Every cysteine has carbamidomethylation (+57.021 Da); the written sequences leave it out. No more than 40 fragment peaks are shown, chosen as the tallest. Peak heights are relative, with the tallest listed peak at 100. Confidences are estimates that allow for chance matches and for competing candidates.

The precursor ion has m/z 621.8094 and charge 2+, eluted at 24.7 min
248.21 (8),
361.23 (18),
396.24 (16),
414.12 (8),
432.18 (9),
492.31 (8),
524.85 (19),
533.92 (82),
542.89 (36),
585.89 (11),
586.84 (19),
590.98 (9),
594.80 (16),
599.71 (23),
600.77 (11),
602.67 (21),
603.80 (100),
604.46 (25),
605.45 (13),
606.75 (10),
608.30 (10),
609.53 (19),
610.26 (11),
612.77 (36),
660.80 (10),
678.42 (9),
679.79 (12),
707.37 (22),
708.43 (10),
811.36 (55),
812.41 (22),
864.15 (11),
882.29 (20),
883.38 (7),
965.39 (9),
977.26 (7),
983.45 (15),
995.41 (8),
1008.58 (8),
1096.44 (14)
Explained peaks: 248.21 y2; 811.36 y7; 983.45 y9; 492.31 y9(2+); 542.89 y10(2+); 882.29 b9; 995.41 b10; 1096.44 b11; 533.92 y10-H2O(2+); 414.12 b5-H2O; 977.26 b10-H2O; 361.23 y3 or b4; 432.18 b5 or y4; 612.77 p-H2O(2+); 812.41 y7 M+1; 883.38 b9 M+1
Candidates:
* SATTAM(ox)MTALTK (50%)
* SATTAMM(ox)TALTK (45%)

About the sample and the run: Sample source (organism): Trypanosoma brucei. Conditions of this sample: material: cell lysate; treatment: affinity pull-down with TbUMSBP2 bait; extract: high-salt eluate, SDS-PAGE gel band, tryptic digest. Digest: trypsin. The peptide ions were fragmented by CID; the mass spectrometer was LTQ Orbitrap. Fragment tolerance: 0.5 m/z.